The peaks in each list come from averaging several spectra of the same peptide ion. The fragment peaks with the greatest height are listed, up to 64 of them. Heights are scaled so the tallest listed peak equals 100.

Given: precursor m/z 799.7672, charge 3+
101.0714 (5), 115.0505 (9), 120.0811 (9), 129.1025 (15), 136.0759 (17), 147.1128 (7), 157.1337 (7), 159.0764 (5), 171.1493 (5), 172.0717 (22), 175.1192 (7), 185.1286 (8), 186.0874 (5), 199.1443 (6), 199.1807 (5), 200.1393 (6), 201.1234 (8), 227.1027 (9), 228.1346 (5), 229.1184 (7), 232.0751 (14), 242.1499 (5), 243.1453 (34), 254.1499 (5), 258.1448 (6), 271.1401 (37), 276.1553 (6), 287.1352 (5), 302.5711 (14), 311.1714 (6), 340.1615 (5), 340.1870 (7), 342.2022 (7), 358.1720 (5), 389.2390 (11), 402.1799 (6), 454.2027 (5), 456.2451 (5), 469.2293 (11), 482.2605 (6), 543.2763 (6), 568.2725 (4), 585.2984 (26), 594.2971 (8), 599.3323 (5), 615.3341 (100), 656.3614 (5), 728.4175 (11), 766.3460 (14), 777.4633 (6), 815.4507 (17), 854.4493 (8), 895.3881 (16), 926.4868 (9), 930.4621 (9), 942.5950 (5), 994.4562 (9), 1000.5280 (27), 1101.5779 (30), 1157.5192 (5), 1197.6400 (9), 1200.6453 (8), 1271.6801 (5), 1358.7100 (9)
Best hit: (carb)-AGVSNLLDILSAVTGQSIPELEK - 99%
PTMs: carbamylation on the N-terminus | Formula: C104H177N27O37 | Intensity explained: 70% | Bond coverage: 17 of 22 | Source protein: Tryptophan--tRNA ligase (trpS, P00954) | Species: Escherichia coli | Residues the ladder does not order: N5-L6, L7-I9, G15-Q16, P19-E20
Interpreted peaks:
Q immonium: 101.07
b(1): 115.05
y(1)-H2O: 129.10
y(1): 147.11
int SA: 159.08
b(2): 172.07
int GQ: 186.09
int NL-CO: 200.14
int LS: 201.12
int PE: 227.10
int NL: 228.13
int LD: 229.12
a(3): 243.15
y(2)-H2O: 258.14
b(3): 271.14
y(2): 276.16
int TGQ: 287.14
b(4)-H2O: 340.16
int IPE: 340.19
int LLD: 342.20
b(4): 358.17
y(3): 389.24
b(5)-H2O: 454.20
int NLLD: 456.25
int PELE: 469.23
b(6)-NH3: 568.27
b(6): 585.30
y(5): 615.33
y(6): 728.42
y(7): 815.45
b(9): 926.49
y(9): 1000.53
y(10): 1101.58
b(12): 1197.64
y(11): 1200.65
y(12): 1271.68
y(13): 1358.71

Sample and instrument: Origin (species): Escherichia coli. Dissociation method: HCD.